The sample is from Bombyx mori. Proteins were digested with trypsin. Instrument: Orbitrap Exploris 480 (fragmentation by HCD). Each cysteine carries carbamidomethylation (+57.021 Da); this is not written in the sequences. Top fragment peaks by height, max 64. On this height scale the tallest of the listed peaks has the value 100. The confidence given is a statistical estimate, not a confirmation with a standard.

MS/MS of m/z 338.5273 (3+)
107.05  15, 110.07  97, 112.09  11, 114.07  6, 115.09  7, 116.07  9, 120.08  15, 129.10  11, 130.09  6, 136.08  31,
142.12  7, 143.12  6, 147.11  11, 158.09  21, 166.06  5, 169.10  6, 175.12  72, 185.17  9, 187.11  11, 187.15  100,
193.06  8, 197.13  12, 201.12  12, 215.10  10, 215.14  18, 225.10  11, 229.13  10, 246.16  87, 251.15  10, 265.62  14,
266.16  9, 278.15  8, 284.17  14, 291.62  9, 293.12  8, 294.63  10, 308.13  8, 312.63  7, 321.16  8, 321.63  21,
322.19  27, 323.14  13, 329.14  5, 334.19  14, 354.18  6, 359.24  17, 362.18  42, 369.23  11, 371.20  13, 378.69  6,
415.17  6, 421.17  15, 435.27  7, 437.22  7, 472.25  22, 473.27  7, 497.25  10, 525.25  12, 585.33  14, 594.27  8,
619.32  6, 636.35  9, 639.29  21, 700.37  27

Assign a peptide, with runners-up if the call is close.
TIVDITSHK
Probability: 99%

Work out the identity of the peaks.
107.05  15 n/a, 110.07  97 Imm-H, 112.09  11 n/a, 114.07  6 n/a, 115.09  7 n/a, 116.07  9 n/a, 120.08  15 n/a, 129.10  11 y1-H2O, 130.09  6 y1-NH3, 136.08  31 n/a,
142.12  7 n/a, 143.12  6 n/a, 147.11  11 y1, 158.09  21 n/a, 166.06  5 n/a, 169.10  6 n/a, 175.12  72 n/a, 185.17  9 n/a, 187.11  11 n/a, 187.15  100 a2,
193.06  8 n/a, 197.13  12 b2-H2O, 201.12  12 n/a, 215.10  10 n/a, 215.14  18 b2, 225.10  11 n/a, 229.13  10 n/a, 246.16  87 n/a, 251.15  10 n/a, 265.62  14 n/a,
266.16  9 y2-H2O, 278.15  8 n/a, 284.17  14 y2, 291.62  9 n/a, 293.12  8 n/a, 294.63  10 n/a, 308.13  8 n/a, 312.63  7 n/a, 321.16  8 n/a, 321.63  21 n/a,
322.19  27 n/a, 323.14  13 n/a, 329.14  5 n/a, 334.19  14 n/a, 354.18  6 y3-NH3, 359.24  17 n/a, 362.18  42 n/a, 369.23  11 n/a, 371.20  13 y3, 378.69  6 n/a,
415.17  6 n/a, 421.17  15 n/a, 435.27  7 n/a, 437.22  7 n/a, 472.25  22 y4, 473.27  7 n/a, 497.25  10 n/a, 525.25  12 n/a, 585.33  14 y5, 594.27  8 n/a,
619.32  6 n/a, 636.35  9 n/a, 639.29  21 n/a, 700.37  27 y6